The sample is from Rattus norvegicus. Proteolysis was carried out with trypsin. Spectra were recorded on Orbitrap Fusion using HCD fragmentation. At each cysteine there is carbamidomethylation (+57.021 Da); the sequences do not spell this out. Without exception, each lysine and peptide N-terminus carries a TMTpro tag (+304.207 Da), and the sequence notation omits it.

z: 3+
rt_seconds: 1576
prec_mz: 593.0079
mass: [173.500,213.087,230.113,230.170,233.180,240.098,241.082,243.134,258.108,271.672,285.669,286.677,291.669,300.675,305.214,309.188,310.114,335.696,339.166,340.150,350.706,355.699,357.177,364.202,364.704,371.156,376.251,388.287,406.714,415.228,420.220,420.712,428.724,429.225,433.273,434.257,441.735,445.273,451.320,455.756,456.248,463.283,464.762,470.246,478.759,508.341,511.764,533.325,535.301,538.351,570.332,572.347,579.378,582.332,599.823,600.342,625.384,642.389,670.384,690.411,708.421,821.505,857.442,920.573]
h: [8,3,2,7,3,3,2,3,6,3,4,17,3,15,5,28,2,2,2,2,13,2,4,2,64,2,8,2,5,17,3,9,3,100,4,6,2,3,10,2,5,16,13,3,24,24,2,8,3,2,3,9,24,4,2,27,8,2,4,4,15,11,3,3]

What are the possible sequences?
- ASHQEVLEAGK, probability 99%

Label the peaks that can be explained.
429.225 [b5++], 364.704 [b4++], 600.342 [b3], 478.759 [b6++], 579.378 [y3], 508.341 [y2], 463.283 [b2], 708.421 [y4], 300.675 [b3++], 821.505 [y5], 451.320 [y1], 420.712 [b5-NH3++], 572.347 [a3], 376.251 [b1], 258.108 [int. QE], 305.214 [intact tag], 582.332 [b3-H2O], 357.177 [int. QEV], 690.411 [y4-H2O], 420.220 [b5-H2O++], 857.442 [b5], 470.246 [b6-NH3++], 291.669 [b3-H2O++], 535.301 [b7++], 445.273 [b2-H2O], 240.098 [int. QE-H2O], 243.134 [int. LE], 920.573 [y6], 599.823 [b8++], 339.166 [int. QEV-H2O], 230.113 [int. QE-CO], 355.699 [b4-H2O++]

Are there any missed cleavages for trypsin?
None were missed.